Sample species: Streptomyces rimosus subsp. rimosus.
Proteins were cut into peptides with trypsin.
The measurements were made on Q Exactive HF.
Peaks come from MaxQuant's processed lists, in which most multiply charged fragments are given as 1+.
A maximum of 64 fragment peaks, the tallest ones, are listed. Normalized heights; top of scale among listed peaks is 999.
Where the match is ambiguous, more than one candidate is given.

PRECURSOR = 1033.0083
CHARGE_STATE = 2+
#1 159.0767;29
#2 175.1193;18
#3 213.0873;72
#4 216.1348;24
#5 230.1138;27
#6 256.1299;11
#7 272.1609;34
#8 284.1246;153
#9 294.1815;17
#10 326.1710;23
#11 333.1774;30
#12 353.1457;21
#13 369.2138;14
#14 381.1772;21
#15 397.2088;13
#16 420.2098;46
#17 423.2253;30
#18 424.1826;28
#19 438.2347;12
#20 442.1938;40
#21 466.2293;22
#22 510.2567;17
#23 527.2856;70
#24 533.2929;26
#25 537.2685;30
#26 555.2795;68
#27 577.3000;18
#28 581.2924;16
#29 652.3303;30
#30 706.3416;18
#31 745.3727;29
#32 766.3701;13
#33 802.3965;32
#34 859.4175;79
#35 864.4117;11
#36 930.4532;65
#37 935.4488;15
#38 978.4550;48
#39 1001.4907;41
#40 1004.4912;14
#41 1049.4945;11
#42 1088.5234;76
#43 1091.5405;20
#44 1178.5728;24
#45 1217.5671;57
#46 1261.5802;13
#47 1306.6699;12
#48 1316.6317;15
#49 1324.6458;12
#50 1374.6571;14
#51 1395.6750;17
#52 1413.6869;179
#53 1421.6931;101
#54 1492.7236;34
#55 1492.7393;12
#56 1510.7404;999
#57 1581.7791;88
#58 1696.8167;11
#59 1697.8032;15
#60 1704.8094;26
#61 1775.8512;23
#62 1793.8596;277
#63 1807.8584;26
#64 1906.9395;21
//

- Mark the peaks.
  b2 (159.0767), internal PD (213.0873), internal SK (216.1348), internal SAA (230.1138), b3 (272.1609), internal PDA (284.1246), internal PPV (294.1815), internal LPD (326.1710), y3 (333.1774), b4 (369.2138), internal PDAP (381.1772), internal ALPD (397.2088), y4 (420.2098), internal PPVE (423.2253), b5-H2O (466.2293), internal PPVES (510.2567), a6 (527.2856), y5 (533.2929), b6-H2O (537.2685), b6 (555.2795), internal PDAPPV (577.3000), internal PPVESA (581.2924), b7 (652.3303), y7 (745.3727), y8 (802.3965), y9 (859.4175), y10 (930.4532), y11 (1001.4907), y12 (1088.5234), y13 (1217.5671), y14 (1316.6317), y15-H2O (1395.6750), y15 (1413.6869), y16-H2O (1492.7236), y16 (1510.7404), y17 (1581.7791), y18 (1696.8167), y19-H2O (1775.8512), y19 (1793.8596), y20 (1906.9395)

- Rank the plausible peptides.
  #1 SALPDAPPVESAAGGPDLSKDA: 99%